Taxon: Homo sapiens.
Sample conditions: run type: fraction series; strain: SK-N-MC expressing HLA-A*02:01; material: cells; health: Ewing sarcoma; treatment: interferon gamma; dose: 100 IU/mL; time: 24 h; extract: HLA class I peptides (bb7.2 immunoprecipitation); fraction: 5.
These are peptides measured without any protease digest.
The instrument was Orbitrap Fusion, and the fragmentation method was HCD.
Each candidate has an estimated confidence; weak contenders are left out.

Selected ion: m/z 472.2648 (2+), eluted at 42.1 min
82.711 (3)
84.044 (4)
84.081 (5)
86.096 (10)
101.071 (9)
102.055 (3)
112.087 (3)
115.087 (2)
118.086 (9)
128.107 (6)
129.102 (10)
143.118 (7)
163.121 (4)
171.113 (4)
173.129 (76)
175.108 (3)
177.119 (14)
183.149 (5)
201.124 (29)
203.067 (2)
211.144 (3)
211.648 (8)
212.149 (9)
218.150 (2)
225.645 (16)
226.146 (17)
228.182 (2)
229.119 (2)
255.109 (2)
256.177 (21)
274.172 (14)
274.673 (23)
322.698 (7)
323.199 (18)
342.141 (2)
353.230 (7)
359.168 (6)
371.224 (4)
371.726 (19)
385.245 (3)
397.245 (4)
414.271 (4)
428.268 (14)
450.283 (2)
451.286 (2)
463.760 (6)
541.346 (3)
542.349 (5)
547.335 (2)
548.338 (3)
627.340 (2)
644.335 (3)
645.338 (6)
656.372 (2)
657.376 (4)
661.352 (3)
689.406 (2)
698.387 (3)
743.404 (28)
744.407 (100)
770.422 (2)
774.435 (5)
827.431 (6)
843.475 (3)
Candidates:
  TVSDRPLGV (almost certain)
Modifications: none
Formula: C40H70N12O14
Precursor error: +1.7 ppm
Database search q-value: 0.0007
From protein: Cyclic AMP-dependent transcription factor ATF-3 (ATF3, P18847)
Position in protein: 66-74
Species: Homo sapiens
Measured neutral mass: 942.515 Da
Peaks accounted for: 118.09 (y1), 175.11 (y2), 385.25 (y4), 541.35 (y5), 656.37 (y6), 743.40 (y7), 201.12 (b2), 173.13 (a2), 359.17 (internal-SDR), 86.10 (immonium L/I), 112.09 (immonium R-NH3)
Apparently also in the isolation window: RVPPPPPIA (2+), giving 256.18 (b2), 353.23 (b3), 397.25 (y4), 450.28 (b4), 547.34 (b5)